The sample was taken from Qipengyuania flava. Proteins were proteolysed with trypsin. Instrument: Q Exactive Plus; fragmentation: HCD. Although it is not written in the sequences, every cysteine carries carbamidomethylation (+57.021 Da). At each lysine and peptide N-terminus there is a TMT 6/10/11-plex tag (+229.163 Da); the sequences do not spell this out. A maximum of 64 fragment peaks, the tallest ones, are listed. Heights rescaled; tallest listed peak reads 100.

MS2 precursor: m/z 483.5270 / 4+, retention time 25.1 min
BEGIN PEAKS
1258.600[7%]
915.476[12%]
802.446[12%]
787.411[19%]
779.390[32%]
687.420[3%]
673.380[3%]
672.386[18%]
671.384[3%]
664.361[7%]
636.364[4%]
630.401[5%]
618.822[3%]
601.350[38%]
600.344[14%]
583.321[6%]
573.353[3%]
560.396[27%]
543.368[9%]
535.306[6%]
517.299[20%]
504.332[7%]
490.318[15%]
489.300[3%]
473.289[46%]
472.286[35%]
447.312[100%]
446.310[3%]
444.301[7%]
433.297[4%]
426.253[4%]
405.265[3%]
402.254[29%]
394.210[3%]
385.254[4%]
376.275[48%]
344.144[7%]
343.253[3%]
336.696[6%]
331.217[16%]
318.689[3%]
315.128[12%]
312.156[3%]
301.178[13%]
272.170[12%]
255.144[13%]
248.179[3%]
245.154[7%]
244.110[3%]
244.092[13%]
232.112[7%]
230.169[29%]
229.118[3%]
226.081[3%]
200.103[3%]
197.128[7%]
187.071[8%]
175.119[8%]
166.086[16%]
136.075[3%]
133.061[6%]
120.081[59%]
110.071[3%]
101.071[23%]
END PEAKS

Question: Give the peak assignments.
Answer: y1 +K (376.275), y2 +A (447.312), y3 +L (560.396), b1 +T (331.217), b2 +A (402.254), b3 +A (473.289), b4 +Q (601.350), b5 +A (672.386), b6 +D (787.411), b7 +Q (915.476), b10 +LDD (1258.600), y3-NH3 (543.368), a4 (573.353), internal AD (187.071), internal AQ (200.103), internal LD (229.118), internal DQ (244.092), internal QAD (315.128), internal LDD (344.144), imm Q (101.071), cleaved tag (230.169)

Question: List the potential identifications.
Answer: TAAQADQLDDILAK
Match probability: 0.99

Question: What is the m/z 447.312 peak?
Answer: Peak at m/z 447.312, assigned y2: the last 2 residues (AK), charge 1+.

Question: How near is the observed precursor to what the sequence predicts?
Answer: Since the calculated m/z is 483.5267, the error works out to +0.6 ppm.

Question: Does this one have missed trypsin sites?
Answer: None were missed.